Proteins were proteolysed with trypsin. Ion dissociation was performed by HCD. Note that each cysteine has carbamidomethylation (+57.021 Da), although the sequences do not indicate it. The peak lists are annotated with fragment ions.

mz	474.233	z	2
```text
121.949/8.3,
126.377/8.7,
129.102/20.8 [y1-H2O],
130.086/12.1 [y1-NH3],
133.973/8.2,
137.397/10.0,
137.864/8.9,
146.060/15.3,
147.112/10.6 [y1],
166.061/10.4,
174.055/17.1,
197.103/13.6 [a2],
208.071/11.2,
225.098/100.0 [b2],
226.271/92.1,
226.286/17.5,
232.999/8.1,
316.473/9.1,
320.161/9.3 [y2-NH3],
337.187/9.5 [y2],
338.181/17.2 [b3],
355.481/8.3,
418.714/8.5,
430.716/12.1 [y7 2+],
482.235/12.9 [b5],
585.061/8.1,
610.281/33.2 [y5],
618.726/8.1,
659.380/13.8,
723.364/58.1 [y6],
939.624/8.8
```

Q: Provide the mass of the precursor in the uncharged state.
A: 946.451 Da, calculated as (m/z − 1.00728) × 2.

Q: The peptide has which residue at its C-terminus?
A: The residue is lysine (K).

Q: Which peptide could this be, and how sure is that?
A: SHLGSEW(+3.99)K 0.90

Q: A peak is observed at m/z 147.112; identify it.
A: m/z 147.112 is due to y1, that is, the last residue (K), charge 1+.

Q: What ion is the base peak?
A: The peak at m/z 225.098 is b2: the first 2 residues (SH), charge 1+.

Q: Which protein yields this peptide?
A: Uncharacterized protein (CHLRE_12g504200v5, A8IJQ4, Chlamydomonas reinhardtii), residues 30 to 37.

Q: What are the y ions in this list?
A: y1, y2, y5, y6 and y7.